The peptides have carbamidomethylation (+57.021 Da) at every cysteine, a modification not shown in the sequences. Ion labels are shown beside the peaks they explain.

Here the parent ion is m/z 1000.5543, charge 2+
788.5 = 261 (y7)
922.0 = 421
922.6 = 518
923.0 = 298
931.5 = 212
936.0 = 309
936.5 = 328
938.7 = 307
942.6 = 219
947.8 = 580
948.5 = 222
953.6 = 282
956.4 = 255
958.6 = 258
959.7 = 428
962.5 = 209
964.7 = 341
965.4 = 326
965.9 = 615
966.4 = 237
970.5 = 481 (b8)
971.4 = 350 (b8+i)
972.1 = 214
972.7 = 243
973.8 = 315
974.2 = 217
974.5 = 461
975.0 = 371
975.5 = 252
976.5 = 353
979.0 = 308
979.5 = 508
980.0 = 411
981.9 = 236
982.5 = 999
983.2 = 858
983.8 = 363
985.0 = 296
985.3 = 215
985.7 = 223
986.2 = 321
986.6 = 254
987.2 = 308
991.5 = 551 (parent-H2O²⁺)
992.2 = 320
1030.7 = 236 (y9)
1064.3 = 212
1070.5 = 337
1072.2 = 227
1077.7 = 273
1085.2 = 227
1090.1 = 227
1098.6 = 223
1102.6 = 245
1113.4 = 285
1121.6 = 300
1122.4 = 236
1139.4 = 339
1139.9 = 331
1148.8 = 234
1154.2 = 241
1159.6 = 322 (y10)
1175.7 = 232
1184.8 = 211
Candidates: {"ELLSRLEELENLVSSLR": "90%"}
Calculated monoisotopic mass: 1999.0950 Da; Precursor mass error: -0.5 ppm; Explained intensity: 10%; From protein: Tenascin (TNC, P24821); Location: 121-137; Taxon: Homo sapiens; Precursor neutral mass: 1999.094 Da; Order not fixed by the main ion series: E1-E7, L9-E10, N11-R17

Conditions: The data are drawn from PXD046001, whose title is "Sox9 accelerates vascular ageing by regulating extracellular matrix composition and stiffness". Sample origin: Homo sapiens. Conditions of this sample: strain: primary aortic vascular smooth muscle cells; material: decellularized extracellular matrix; genotype: Sox9 overexpression; treatment: EGFP-CMV-Sox9 adenovirus; cell state: young (early passage). Digestion was done with trypsin. The spectra were recorded on Orbitrap Fusion Lumos. Fragment masses are of low resolution, good to about 0.5 m/z.